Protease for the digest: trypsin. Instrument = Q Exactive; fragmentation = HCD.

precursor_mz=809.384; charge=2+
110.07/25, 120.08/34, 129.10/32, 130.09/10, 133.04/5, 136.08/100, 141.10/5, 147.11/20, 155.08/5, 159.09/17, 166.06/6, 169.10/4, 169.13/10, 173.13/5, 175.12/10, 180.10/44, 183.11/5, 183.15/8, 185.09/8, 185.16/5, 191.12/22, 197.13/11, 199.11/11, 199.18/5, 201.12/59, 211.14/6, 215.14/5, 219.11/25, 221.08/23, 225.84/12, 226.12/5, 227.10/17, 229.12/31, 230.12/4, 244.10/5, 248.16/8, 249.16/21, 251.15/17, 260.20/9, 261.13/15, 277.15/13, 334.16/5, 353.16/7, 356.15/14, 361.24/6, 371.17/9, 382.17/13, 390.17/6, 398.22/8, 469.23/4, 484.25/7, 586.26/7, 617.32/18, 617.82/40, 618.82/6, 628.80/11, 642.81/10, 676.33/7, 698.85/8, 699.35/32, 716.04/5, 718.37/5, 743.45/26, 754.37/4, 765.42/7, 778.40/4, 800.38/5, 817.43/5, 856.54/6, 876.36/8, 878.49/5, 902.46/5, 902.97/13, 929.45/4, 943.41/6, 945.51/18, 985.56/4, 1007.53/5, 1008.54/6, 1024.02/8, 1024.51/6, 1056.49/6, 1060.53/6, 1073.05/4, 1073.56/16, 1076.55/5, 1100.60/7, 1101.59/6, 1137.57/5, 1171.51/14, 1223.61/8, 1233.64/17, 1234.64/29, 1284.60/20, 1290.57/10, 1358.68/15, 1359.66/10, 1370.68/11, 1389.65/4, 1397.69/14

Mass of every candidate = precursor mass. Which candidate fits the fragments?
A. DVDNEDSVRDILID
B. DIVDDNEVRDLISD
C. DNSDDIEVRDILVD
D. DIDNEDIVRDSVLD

(B)
Count of matched b and y ions: 0 for A, 15 for B, 0 for C and 2 for D.

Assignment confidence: 0.90
Peak labels: 201.12 a2 | 221.08 y2 | 229.12 b2 | 334.16 y3 | 586.26 b10²⁺ | 642.81 b11²⁺ | 699.35 b12²⁺ | 718.37 y6 | 800.38 precursor-H2O²⁺ | 817.43 y7 | 929.45 y8-NH3 | 1056.49 b9 | 1060.53 y9 | 1171.51 b10 | 1284.60 b11 | 1290.57 y11 | 1389.65 y12 | 1397.69 b12